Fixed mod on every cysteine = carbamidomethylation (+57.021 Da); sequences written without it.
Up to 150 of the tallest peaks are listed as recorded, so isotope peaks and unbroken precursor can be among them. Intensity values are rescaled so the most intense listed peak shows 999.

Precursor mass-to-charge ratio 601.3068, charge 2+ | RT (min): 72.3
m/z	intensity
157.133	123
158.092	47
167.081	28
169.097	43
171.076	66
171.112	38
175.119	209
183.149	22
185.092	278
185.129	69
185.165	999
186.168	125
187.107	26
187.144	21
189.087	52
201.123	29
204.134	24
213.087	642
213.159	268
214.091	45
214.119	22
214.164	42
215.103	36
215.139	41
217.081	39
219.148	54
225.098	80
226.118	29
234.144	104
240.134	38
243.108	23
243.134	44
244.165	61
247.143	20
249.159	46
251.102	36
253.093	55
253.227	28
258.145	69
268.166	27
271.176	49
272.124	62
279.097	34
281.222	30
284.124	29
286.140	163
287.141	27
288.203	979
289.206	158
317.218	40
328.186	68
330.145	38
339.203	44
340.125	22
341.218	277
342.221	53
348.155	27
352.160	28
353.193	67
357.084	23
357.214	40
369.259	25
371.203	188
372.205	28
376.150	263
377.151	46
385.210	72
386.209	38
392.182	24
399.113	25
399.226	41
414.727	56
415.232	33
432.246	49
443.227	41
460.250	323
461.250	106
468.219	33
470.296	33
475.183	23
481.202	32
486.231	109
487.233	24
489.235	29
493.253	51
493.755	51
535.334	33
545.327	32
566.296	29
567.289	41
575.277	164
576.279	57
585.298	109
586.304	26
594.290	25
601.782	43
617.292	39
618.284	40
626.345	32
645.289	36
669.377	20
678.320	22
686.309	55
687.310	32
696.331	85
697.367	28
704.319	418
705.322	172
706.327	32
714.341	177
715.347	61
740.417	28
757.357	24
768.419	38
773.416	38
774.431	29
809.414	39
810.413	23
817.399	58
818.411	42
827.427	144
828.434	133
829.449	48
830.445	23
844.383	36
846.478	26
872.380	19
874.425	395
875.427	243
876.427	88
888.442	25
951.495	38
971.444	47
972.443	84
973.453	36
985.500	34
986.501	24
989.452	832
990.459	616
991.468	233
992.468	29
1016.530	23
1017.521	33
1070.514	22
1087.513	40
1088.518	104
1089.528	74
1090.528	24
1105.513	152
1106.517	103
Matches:
1) LVDGIEDGDLR: near certain, 99%
Protein match: Pyruvate ferredoxin/flavodoxin oxidoreductase family protein (SPO1873, Q5LS95) | Protein positions: 959-969 | Protein's organism: Ruegeria pomeroyi | Stretches of unproven order: G8-D9
Annotated peaks:
- a2, 185.165
- y2, 288.203
- y9, 989.452
- y9 isotope, 990.459
- y6, 704.319
- y8, 874.425
- y4, 460.250
- b2, 213.159
- y8 isotope, 875.427
- y9 2nd isotope, 991.468
- y1, 175.119
- y6 isotope, 705.322
- y5, 575.277
- DGI internal, 286.140
- y2 isotope, 289.206
- a2 isotope, 186.168
- y4 isotope, 461.250
- y10, 1088.518
- y8 2nd isotope, 876.427
- y10 isotope, 1089.528
- b4, 385.210
- b3, 328.186
- VDG internal, 272.124
- y7, 817.399
- y5 isotope, 576.279
- y6-H2O, 686.309
- y2-NH3, 271.176
- y1-NH3, 158.092
- y9-H2O, 971.444
- IE internal, 243.134
- b2 isotope, 214.164
- y4-NH3, 443.227
- IE-CO internal, 215.139
- a4, 357.214
- b4 isotope, 386.209
- GI internal, 171.112
- VD internal, 215.103
- y6-H2O isotope, 687.310
- y6 2nd isotope, 706.327
- y9 3rd isotope, 992.468
- DGI internal isotope, 287.141
- VD-CO internal, 187.107
- y10 2nd isotope, 1090.528
- y10-H2O, 1070.514

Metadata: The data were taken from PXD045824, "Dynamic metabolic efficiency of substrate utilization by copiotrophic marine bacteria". Organisms in this study: Alteromonas macleodii and Ruegeria pomeroyi DSS-3. Conditions of this sample: strain: DSS-3; material: cells; medium: acetate. The protease used was trypsin. Source instrument: Orbitrap Fusion.